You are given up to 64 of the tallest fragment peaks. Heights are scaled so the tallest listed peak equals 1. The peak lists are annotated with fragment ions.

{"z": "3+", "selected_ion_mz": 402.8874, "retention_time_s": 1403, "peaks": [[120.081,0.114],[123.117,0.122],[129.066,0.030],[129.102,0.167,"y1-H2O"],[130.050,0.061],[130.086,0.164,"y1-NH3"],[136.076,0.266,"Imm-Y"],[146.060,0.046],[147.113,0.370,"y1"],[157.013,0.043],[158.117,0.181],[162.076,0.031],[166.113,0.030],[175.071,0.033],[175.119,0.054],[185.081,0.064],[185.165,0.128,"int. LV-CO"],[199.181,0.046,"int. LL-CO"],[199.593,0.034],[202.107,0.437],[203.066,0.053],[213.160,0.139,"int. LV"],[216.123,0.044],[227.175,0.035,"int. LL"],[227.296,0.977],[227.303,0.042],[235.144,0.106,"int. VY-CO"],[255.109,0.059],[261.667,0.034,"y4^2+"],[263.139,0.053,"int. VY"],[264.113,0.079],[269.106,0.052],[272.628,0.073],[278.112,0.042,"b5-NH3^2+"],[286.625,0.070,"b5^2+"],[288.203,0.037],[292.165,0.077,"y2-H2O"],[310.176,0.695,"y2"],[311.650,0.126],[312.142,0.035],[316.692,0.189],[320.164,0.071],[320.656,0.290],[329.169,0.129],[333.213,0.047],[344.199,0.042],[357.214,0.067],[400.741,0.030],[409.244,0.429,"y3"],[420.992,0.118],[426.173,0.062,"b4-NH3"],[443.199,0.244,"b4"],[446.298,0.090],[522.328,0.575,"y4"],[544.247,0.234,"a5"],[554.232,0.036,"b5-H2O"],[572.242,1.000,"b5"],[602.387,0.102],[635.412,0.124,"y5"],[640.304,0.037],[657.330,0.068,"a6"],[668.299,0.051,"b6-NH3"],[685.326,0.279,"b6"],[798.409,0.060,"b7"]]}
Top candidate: GRDNELLVYK
Probability correct: 0.99
Formula: C53H87N15O17 | Explained intensity: 58% | Backbone bonds with an ion: 6 of 9 | Protein: Serum amyloid P-component (APCS, P02743) | Organism: Homo sapiens | Neutral mass: 1205.640 Da | Specificity: one end was not made by the enzyme | Order taken from the database: G1-N4

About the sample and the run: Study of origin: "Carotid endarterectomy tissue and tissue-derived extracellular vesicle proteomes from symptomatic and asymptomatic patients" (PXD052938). The sample is from Homo sapiens. The peptides come from proteins digested with trypsin. Instrument: Orbitrap Exploris 480 (fragmentation by HCD).